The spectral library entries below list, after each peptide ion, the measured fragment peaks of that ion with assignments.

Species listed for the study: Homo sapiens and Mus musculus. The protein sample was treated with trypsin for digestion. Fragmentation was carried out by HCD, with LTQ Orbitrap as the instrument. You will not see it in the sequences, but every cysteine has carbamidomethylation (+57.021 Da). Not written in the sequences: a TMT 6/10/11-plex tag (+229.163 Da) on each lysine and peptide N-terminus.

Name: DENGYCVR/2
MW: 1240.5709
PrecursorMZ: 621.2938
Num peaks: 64
110.071 144
112.087 52 imm. R-NH3
115.087 39
120.081 69
133.043 123 imm. C(cam)
134.060 46
136.075 188 imm. Y
158.092 156 y1-NH3
171.076 40
173.149 109
175.118 510 y1
175.156 73
176.159 149
176.165 40
178.349 325
188.159 112
213.086 48
230.170 999 whole tag
232.111 78
243.145 162
248.180 184
258.157 52
260.105 48
264.175 73
273.211 46
322.187 342
336.166 119
339.234 76
345.196 200 b1
356.163 100
357.160 68
358.228 44
359.231 69
367.228 123
376.275 78
382.176 43
417.190 63 y3-NH3
446.243 52 a2
457.155 58
474.238 98 b2
486.265 134
488.273 103
554.208 78
557.302 41
560.306 53
575.785 49
588.279 79 b3
645.301 342 b4
654.299 71 y5
768.341 92 y6
780.369 178 a5
808.363 213 b5
875.386 133
877.385 71
897.383 216 y7
906.427 103
940.399 72 a6
968.391 99 b6
1012.412 68
1069.434 58
1083.444 107
1084.447 125
1085.449 161
1087.456 119
Estimated confidence: very high, 99%

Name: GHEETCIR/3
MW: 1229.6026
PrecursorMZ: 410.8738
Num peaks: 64
110.071 280 imm. H
112.087 29 imm. R-NH3
115.087 17
116.071 31
119.081 28
133.043 85 imm. C(cam)
156.113 31
158.092 84 y1-NH3
167.081 17
167.093 33
175.119 295 y1
178.349 38
195.076 32
197.128 22
198.130 35
198.631 999
212.629 151 b2^2
213.087 30 internal ET-H2O
215.139 17
219.124 27
227.048 16
229.100 23
230.170 135 whole tag
231.097 26 internal ET
241.082 28 internal EE-H2O
246.127 127 internal CI-CO
247.196 31
248.180 29
259.092 17 internal EE
259.197 95 a1
262.085 70 internal TC
263.152 40
271.176 82 y2-NH3
274.122 30 internal CI
277.150 75 b3^2
287.191 331 b1
288.203 82 y2
318.669 27
329.091 18
332.666 17 b4-H2O^2
341.145 18
341.671 46 b4^2
355.107 49
357.224 21
373.117 44
380.261 28
383.190 23 b5-H2O^2
393.140 17
396.256 307 a2
424.251 469 b2
431.207 54 y3-NH3
448.233 132 y3
458.272 20
505.255 32
515.293 34
525.297 30 a3
549.281 194 y4
553.293 52 b3
575.350 27
660.312 70 y5-H2O
678.322 105 y5
682.335 18 b4
789.354 40 y6-H2O
807.365 60 y6
Estimated confidence: very high, 99%